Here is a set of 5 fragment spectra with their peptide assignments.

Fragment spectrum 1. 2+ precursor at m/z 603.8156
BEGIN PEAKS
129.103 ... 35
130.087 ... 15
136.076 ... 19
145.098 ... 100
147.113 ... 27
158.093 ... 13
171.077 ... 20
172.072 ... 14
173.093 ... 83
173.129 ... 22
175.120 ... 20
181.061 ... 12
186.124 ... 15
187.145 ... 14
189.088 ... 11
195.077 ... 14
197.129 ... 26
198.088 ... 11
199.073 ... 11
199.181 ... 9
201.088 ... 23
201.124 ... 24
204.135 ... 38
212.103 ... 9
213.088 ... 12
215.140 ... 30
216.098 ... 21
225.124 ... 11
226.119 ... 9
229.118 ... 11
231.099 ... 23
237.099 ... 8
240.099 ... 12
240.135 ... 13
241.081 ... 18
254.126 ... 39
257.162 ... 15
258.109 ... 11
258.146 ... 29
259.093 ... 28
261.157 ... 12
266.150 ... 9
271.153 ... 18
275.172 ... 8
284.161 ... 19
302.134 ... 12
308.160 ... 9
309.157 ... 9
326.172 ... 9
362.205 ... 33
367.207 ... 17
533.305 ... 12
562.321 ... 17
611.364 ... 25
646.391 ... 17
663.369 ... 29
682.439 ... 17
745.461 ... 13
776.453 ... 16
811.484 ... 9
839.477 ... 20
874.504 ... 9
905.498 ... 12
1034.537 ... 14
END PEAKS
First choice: TAEELTSLSQK, 99%
Species: Mytilus galloprovincialis
Explained peaks:
BEGIN PEAKS
129.103 ... 35 y(1)-H2O
130.087 ... 15 y(1)-NH3
136.076 ... 19 unassigned
145.098 ... 100 a(2)
147.113 ... 27 y(1)
158.093 ... 13 unassigned
171.077 ... 20 unassigned
172.072 ... 14 unassigned
173.093 ... 83 b(2)
173.129 ... 22 unassigned
175.120 ... 20 unassigned
181.061 ... 12 unassigned
186.124 ... 15 unassigned
187.145 ... 14 unassigned
189.088 ... 11 unassigned
195.077 ... 14 unassigned
197.129 ... 26 unassigned
198.088 ... 11 unassigned
199.073 ... 11 unassigned
199.181 ... 9 unassigned
201.088 ... 23 unassigned
201.124 ... 24 unassigned
204.135 ... 38 unassigned
212.103 ... 9 unassigned
213.088 ... 12 unassigned
215.140 ... 30 unassigned
216.098 ... 21 unassigned
225.124 ... 11 unassigned
226.119 ... 9 unassigned
229.118 ... 11 unassigned
231.099 ... 23 unassigned
237.099 ... 8 unassigned
240.099 ... 12 unassigned
240.135 ... 13 unassigned
241.081 ... 18 unassigned
254.126 ... 39 unassigned
257.162 ... 15 y(2)-H2O
258.109 ... 11 unassigned
258.146 ... 29 y(2)-NH3
259.093 ... 28 unassigned
261.157 ... 12 unassigned
266.150 ... 9 unassigned
271.153 ... 18 unassigned
275.172 ... 8 y(2)
284.161 ... 19 unassigned
302.134 ... 12 b(3)
308.160 ... 9 unassigned
309.157 ... 9 unassigned
326.172 ... 9 unassigned
362.205 ... 33 y(3)
367.207 ... 17 unassigned
533.305 ... 12 unassigned
562.321 ... 17 y(5)
611.364 ... 25 unassigned
646.391 ... 17 unassigned
663.369 ... 29 y(6)
682.439 ... 17 unassigned
745.461 ... 13 unassigned
776.453 ... 16 y(7)
811.484 ... 9 unassigned
839.477 ... 20 unassigned
874.504 ... 9 unassigned
905.498 ... 12 y(8)
1034.537 ... 14 y(9)
END PEAKS

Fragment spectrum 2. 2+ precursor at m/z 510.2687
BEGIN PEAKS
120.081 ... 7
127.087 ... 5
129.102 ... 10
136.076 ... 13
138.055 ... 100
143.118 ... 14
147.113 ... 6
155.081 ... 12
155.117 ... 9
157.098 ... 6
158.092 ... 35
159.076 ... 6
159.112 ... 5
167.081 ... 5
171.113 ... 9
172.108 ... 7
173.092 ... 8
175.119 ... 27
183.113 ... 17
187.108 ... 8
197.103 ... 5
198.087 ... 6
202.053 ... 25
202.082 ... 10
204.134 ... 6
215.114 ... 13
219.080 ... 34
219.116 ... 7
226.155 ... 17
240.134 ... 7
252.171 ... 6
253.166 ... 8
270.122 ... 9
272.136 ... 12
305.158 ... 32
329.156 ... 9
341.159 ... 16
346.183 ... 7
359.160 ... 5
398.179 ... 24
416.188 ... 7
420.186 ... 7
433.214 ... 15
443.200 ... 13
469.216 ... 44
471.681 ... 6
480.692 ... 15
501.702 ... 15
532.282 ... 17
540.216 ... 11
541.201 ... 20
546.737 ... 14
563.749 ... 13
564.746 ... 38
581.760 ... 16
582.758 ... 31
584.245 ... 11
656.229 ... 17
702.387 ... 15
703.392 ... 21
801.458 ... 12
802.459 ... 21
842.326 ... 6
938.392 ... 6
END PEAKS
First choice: AM(+15.99)VGIVSGGGR, 99%
Species: Mytilus galloprovincialis
Explained peaks:
BEGIN PEAKS
120.081 ... 7 unassigned
127.087 ... 5 unassigned
129.102 ... 10 unassigned
136.076 ... 13 unassigned
138.055 ... 100 unassigned
143.118 ... 14 unassigned
147.113 ... 6 unassigned
155.081 ... 12 b(2)-CH4SO
155.117 ... 9 unassigned
157.098 ... 6 unassigned
158.092 ... 35 y(1)-NH3
159.076 ... 6 unassigned
159.112 ... 5 unassigned
167.081 ... 5 unassigned
171.113 ... 9 unassigned
172.108 ... 7 unassigned
173.092 ... 8 unassigned
175.119 ... 27 y(1)
183.113 ... 17 unassigned
187.108 ... 8 unassigned
197.103 ... 5 unassigned
198.087 ... 6 unassigned
202.053 ... 25 unassigned
202.082 ... 10 internal SGG
204.134 ... 6 unassigned
215.114 ... 13 y(2)-NH3
219.080 ... 34 b(2)
219.116 ... 7 unassigned
226.155 ... 17 unassigned
240.134 ... 7 unassigned
252.171 ... 6 unassigned
253.166 ... 8 unassigned
270.122 ... 9 unassigned
272.136 ... 12 y(3)-NH3
305.158 ... 32 unassigned
329.156 ... 9 y(4)-NH3
341.159 ... 16 unassigned
346.183 ... 7 y(4)
359.160 ... 5 unassigned
398.179 ... 24 unassigned
416.188 ... 7 y(5)-NH3
420.186 ... 7 unassigned
433.214 ... 15 y(5)
443.200 ... 13 unassigned
469.216 ... 44 unassigned
471.681 ... 6 unassigned
480.692 ... 15 unassigned
501.702 ... 15 unassigned
532.282 ... 17 y(6)
540.216 ... 11 unassigned
541.201 ... 20 unassigned
546.737 ... 14 unassigned
563.749 ... 13 unassigned
564.746 ... 38 unassigned
581.760 ... 16 unassigned
582.758 ... 31 unassigned
584.245 ... 11 unassigned
656.229 ... 17 unassigned
702.387 ... 15 y(8)
703.392 ... 21 unassigned
801.458 ... 12 y(9)
802.459 ... 21 unassigned
842.326 ... 6 unassigned
938.392 ... 6 unassigned
END PEAKS

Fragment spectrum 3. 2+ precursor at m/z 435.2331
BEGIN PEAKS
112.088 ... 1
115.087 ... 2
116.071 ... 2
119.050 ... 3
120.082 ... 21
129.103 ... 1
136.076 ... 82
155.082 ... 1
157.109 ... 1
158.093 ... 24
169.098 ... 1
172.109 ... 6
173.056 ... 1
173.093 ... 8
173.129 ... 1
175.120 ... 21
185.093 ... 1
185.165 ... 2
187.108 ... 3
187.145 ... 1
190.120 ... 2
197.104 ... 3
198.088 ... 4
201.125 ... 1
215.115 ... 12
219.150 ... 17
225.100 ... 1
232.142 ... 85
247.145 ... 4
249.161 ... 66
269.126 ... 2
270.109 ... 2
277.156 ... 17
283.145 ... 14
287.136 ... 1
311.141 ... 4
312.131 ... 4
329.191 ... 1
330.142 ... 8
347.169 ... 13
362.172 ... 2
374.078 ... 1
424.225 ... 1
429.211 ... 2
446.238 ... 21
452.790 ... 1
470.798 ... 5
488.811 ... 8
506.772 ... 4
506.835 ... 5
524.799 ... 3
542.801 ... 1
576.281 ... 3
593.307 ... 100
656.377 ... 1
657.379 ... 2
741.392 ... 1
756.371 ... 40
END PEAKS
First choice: IYFVDGR, 99%
Species: Mytilus galloprovincialis
Explained peaks:
BEGIN PEAKS
112.088 ... 1 immonium R-NH3
115.087 ... 2 unassigned
116.071 ... 2 unassigned
119.050 ... 3 unassigned
120.082 ... 21 immonium F
129.103 ... 1 unassigned
136.076 ... 82 immonium Y
155.082 ... 1 unassigned
157.109 ... 1 y(1)-H2O
158.093 ... 24 y(1)-NH3
169.098 ... 1 unassigned
172.109 ... 6 unassigned
173.056 ... 1 internal DG
173.093 ... 8 unassigned
173.129 ... 1 unassigned
175.120 ... 21 y(1)
185.093 ... 1 unassigned
185.165 ... 2 unassigned
187.108 ... 3 unassigned
187.145 ... 1 unassigned
190.120 ... 2 unassigned
197.104 ... 3 unassigned
198.088 ... 4 unassigned
201.125 ... 1 unassigned
215.115 ... 12 y(2)-NH3
219.150 ... 17 internal FV-CO
225.100 ... 1 unassigned
232.142 ... 85 y(2)
247.145 ... 4 internal FV
249.161 ... 66 a(2)
269.126 ... 2 unassigned
270.109 ... 2 unassigned
277.156 ... 17 b(2)
283.145 ... 14 internal YF-CO
287.136 ... 1 unassigned
311.141 ... 4 internal YF
312.131 ... 4 unassigned
329.191 ... 1 unassigned
330.142 ... 8 y(3)-NH3
347.169 ... 13 y(3)
362.172 ... 2 internal FVD
374.078 ... 1 unassigned
424.225 ... 1 b(3)
429.211 ... 2 y(4)-NH3
446.238 ... 21 y(4)
452.790 ... 1 unassigned
470.798 ... 5 unassigned
488.811 ... 8 unassigned
506.772 ... 4 unassigned
506.835 ... 5 unassigned
524.799 ... 3 unassigned
542.801 ... 1 unassigned
576.281 ... 3 y(5)-NH3
593.307 ... 100 y(5)
656.377 ... 1 unassigned
657.379 ... 2 unassigned
741.392 ... 1 unassigned
756.371 ... 40 y(6)
END PEAKS

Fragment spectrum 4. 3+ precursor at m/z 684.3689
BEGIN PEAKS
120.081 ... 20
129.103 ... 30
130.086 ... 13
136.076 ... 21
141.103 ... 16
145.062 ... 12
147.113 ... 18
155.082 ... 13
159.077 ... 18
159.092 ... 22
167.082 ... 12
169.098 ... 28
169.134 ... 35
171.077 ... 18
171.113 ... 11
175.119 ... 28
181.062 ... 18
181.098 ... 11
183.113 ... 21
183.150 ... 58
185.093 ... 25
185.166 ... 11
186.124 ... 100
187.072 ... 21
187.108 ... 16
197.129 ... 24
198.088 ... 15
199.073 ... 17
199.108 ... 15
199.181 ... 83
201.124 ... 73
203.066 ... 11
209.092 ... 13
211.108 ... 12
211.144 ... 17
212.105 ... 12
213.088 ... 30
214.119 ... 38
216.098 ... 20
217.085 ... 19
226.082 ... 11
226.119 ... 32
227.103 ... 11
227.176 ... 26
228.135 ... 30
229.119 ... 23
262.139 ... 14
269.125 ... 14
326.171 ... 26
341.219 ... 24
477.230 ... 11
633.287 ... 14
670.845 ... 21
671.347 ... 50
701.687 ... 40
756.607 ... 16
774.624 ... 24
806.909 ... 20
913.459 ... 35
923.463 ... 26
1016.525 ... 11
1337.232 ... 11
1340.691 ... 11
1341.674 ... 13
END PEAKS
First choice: IINVVGDPIDERGPVNTDK, 90%
Species: Mytilus galloprovincialis
Explained peaks:
BEGIN PEAKS
120.081 ... 20 unassigned
129.103 ... 30 y(1)-H2O
130.086 ... 13 y(1)-NH3
136.076 ... 21 unassigned
141.103 ... 16 unassigned
145.062 ... 12 unassigned
147.113 ... 18 y(1)
155.082 ... 13 unassigned
159.077 ... 18 unassigned
159.092 ... 22 unassigned
167.082 ... 12 unassigned
169.098 ... 28 unassigned
169.134 ... 35 unassigned
171.077 ... 18 unassigned
171.113 ... 11 unassigned
175.119 ... 28 unassigned
181.062 ... 18 unassigned
181.098 ... 11 unassigned
183.113 ... 21 unassigned
183.150 ... 58 unassigned
185.093 ... 25 unassigned
185.166 ... 11 unassigned
186.124 ... 100 unassigned
187.072 ... 21 unassigned
187.108 ... 16 unassigned
197.129 ... 24 unassigned
198.088 ... 15 unassigned
199.073 ... 17 unassigned
199.108 ... 15 unassigned
199.181 ... 83 a(2)
201.124 ... 73 unassigned
203.066 ... 11 unassigned
209.092 ... 13 unassigned
211.108 ... 12 unassigned
211.144 ... 17 unassigned
212.105 ... 12 unassigned
213.088 ... 30 unassigned
214.119 ... 38 unassigned
216.098 ... 20 unassigned
217.085 ... 19 unassigned
226.082 ... 11 unassigned
226.119 ... 32 unassigned
227.103 ... 11 unassigned
227.176 ... 26 b(2)
228.135 ... 30 unassigned
229.119 ... 23 unassigned
262.139 ... 14 y(2)
269.125 ... 14 unassigned
326.171 ... 26 unassigned
341.219 ... 24 b(3)
477.230 ... 11 y(4)
633.287 ... 14 unassigned
670.845 ... 21 y(12)++
671.347 ... 50 unassigned
701.687 ... 40 unassigned
756.607 ... 16 unassigned
774.624 ... 24 unassigned
806.909 ... 20 unassigned
913.459 ... 35 unassigned
923.463 ... 26 unassigned
1016.525 ... 11 unassigned
1337.232 ... 11 unassigned
1340.691 ... 11 y(12)
1341.674 ... 13 unassigned
END PEAKS

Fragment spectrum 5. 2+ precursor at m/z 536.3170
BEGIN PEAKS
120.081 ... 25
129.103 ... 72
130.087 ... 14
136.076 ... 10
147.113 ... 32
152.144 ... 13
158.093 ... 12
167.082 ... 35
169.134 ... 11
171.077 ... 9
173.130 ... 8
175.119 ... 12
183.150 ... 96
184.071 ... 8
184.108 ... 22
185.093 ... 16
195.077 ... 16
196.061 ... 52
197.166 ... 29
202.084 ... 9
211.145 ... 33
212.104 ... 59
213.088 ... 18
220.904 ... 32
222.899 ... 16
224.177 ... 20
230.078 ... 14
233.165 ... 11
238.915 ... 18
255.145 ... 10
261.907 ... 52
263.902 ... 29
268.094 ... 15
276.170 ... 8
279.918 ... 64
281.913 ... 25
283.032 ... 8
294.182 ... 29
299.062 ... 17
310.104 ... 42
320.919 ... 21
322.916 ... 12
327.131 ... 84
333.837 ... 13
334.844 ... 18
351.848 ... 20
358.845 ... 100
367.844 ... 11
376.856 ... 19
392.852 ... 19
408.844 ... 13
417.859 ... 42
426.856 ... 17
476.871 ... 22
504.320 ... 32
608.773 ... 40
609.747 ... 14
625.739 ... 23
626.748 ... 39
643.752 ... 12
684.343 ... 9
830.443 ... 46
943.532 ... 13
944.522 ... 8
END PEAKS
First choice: KLPNDPLFK, 90%
Species: Mytilus galloprovincialis
Explained peaks:
BEGIN PEAKS
120.081 ... 25 immonium F
129.103 ... 72 y(1)-H2O
130.087 ... 14 y(1)-NH3
136.076 ... 10 unassigned
147.113 ... 32 y(1)
152.144 ... 13 unassigned
158.093 ... 12 unassigned
167.082 ... 35 unassigned
169.134 ... 11 unassigned
171.077 ... 9 unassigned
173.130 ... 8 unassigned
175.119 ... 12 unassigned
183.150 ... 96 unassigned
184.071 ... 8 unassigned
184.108 ... 22 unassigned
185.093 ... 16 unassigned
195.077 ... 16 unassigned
196.061 ... 52 unassigned
197.166 ... 29 unassigned
202.084 ... 9 unassigned
211.145 ... 33 unassigned
212.104 ... 59 unassigned
213.088 ... 18 unassigned
220.904 ... 32 unassigned
222.899 ... 16 unassigned
224.177 ... 20 b(2)-H2O
230.078 ... 14 unassigned
233.165 ... 11 unassigned
238.915 ... 18 unassigned
255.145 ... 10 unassigned
261.907 ... 52 unassigned
263.902 ... 29 unassigned
268.094 ... 15 unassigned
276.170 ... 8 y(2)-H2O
279.918 ... 64 unassigned
281.913 ... 25 unassigned
283.032 ... 8 unassigned
294.182 ... 29 y(2)
299.062 ... 17 unassigned
310.104 ... 42 unassigned
320.919 ... 21 unassigned
322.916 ... 12 unassigned
327.131 ... 84 unassigned
333.837 ... 13 unassigned
334.844 ... 18 unassigned
351.848 ... 20 unassigned
358.845 ... 100 unassigned
367.844 ... 11 unassigned
376.856 ... 19 unassigned
392.852 ... 19 unassigned
408.844 ... 13 unassigned
417.859 ... 42 unassigned
426.856 ... 17 unassigned
476.871 ... 22 unassigned
504.320 ... 32 y(4)
608.773 ... 40 unassigned
609.747 ... 14 unassigned
625.739 ... 23 unassigned
626.748 ... 39 unassigned
643.752 ... 12 unassigned
684.343 ... 9 unassigned
830.443 ... 46 y(7)
943.532 ... 13 y(8)
944.522 ... 8 unassigned
END PEAKS

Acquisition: organism=Mytilus galloprovincialis. Digestive gland homogenised in RIPA buffer; 100 µg protein digested by FASP with trypsin, STAGE-tip cleanup; nano RSLC separation, positive ESI on Orbitrap Velos Pro, data-dependent top-10 CID, label-free. Sample conditions: material: digestive gland. Protease: trypsin. Data were collected on LTQ Orbitrap Velos.